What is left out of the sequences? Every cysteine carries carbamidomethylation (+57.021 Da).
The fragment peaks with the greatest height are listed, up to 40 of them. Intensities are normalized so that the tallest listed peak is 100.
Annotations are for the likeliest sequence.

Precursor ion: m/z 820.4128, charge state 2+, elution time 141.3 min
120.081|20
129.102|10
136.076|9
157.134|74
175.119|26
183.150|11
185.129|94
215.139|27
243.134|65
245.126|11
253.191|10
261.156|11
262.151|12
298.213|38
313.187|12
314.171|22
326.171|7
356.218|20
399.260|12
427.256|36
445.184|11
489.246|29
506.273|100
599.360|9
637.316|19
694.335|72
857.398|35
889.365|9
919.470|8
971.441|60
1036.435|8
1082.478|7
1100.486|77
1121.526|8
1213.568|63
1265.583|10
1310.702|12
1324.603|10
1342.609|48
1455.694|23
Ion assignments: y1 +R at 175.119, y2 +S at 262.151, y4 +PF at 506.273, y5 +M at 637.316, y6 +G at 694.335, y7 +Y at 857.398, y8 +N at 971.441, y9 +E at 1100.486, y10 +L at 1213.568, y11 +E at 1342.609, y12 +I at 1455.694, b2 +AI at 185.129, b3 +I at 298.213, b4 +E at 427.256, y2-NH3 at 245.126, y4-NH3 at 489.246, y9-H2O at 1082.478, y11-H2O at 1324.603, a2 at 157.134, a4 at 399.260, internal IE-CO at 215.139, internal IE at 243.134, internal IIE at 356.218, imm F at 120.081, imm Y at 136.076
Sequence: AIIELENYGMPFSR
Assignment confidence: 99%
PTMs: none
Formula: C74H114N18O22S
Calculated mass: 1638.8076 Da
Share of listed intensity explained: 86%
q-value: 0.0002
Precursor neutral mass: 1638.811 Da
Order not fixed by the main ion series: A1-I2, P11-F12

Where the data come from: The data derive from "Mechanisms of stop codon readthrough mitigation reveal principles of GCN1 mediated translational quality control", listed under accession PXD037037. The study covers Caenorhabditis elegans and Homo sapiens. The study examines how metazoan cells clear proteins made by stop codon readthrough into the 3′UTR, involving the BAG6 chaperone complex and the ribosome collision sensor GCN1. Proteomics covers affinity pull-downs (GFP-Trap interactome and mRNA pull-down of a YFP reporter) from C. elegans and samples from human HEK293 cells. Digestion of the proteins employed trypsin. Acquisition: HCD on Q Exactive HF.